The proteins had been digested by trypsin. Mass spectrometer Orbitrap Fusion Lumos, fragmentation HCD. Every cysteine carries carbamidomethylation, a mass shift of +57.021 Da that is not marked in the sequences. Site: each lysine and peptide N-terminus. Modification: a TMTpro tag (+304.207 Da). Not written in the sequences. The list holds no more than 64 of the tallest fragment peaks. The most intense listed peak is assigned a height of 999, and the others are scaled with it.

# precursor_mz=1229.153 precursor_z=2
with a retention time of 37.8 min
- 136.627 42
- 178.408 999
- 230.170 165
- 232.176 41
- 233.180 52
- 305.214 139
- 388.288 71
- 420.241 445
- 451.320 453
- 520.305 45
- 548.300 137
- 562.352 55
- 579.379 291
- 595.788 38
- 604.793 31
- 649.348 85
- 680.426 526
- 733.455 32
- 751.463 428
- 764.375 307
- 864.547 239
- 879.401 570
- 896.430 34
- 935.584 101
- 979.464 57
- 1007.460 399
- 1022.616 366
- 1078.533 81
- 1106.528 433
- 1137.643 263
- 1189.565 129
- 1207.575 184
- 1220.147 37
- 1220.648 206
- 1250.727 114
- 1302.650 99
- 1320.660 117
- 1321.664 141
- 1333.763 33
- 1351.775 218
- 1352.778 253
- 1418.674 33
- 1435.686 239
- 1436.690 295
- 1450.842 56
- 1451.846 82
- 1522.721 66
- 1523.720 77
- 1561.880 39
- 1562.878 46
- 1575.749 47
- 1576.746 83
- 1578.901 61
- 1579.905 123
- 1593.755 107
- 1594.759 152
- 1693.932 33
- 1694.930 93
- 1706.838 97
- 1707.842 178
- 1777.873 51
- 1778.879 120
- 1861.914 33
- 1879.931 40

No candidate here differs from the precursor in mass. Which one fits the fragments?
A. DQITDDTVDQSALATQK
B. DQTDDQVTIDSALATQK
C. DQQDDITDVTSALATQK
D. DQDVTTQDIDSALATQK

B: DQTDDQVTIDSALATQK. b and y ions matched to peaks: 14 for A, 27 for B, 14 for C and 18 for D.

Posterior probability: 99%
Fragment ions: 305.214 is tag ion, 420.241 is b1, 451.320 is y1, 520.305 is a2, 548.300 is b2, 562.352 is y2-NH3, 579.379 is y2, 649.348 is b3, 680.426 is y3, 733.455 is y4-H2O, 751.463 is y4, 764.375 is b4, 864.547 is y5, 879.401 is b5, 935.584 is y6, 979.464 is a6, 1007.460 is b6, 1022.616 is y7, 1078.533 is a7, 1106.528 is b7, 1137.643 is y8, 1189.565 is b8-H2O, 1207.575 is b8, 1220.147 is parent-H2O 2+, 1220.648 is parent-NH3 2+, 1250.727 is y9, 1302.650 is b9-H2O, 1320.660 is b9, 1321.664 is b9 13C, 1333.763 is y10-H2O, 1351.775 is y10, 1352.778 is y10 13C, 1435.686 is b10, 1436.690 is b10 13C, 1450.842 is y11, 1451.846 is y11 13C, 1522.721 is b11, 1523.720 is b11 13C, 1561.880 is y12-NH3, 1562.878 is y12-NH3 13C, 1575.749 is b12-H2O, 1576.746 is b12-H2O 13C, 1578.901 is y12, 1593.755 is b12, 1594.759 is b12 13C, 1693.932 is y13, 1706.838 is b13, 1707.842 is b13 13C, 1777.873 is b14, 1861.914 is b15-NH3